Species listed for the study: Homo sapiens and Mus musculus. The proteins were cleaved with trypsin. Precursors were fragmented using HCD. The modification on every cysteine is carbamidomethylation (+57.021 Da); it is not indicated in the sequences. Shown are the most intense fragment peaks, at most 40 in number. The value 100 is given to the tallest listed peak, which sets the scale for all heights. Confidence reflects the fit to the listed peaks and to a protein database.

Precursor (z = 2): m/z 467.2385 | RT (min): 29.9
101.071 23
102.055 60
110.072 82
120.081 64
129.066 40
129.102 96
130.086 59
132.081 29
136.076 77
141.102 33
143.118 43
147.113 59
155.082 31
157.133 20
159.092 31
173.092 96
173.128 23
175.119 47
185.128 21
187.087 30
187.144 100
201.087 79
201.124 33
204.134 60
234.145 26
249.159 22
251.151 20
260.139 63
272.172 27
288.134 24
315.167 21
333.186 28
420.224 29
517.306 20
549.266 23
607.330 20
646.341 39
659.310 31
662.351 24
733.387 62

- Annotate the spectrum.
  147.113: y1 +K, 420.224: y3 +SW, 549.266: y4 +E, 662.351: y5 +L, 733.387: y6 +A, 201.087: b2 +AE, 129.102: y1-H2O, 130.086: y1-NH3, 173.092: a2, 102.055: Imm-E, 159.092: Imm-W

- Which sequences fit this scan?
  AEALESWK, 0.99

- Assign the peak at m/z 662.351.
  m/z 662.351 is due to y5, that is, the last 5 residues (LESWK), charge 1+.

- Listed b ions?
  b2.

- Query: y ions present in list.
  y1, y3, y4, y5 and y6.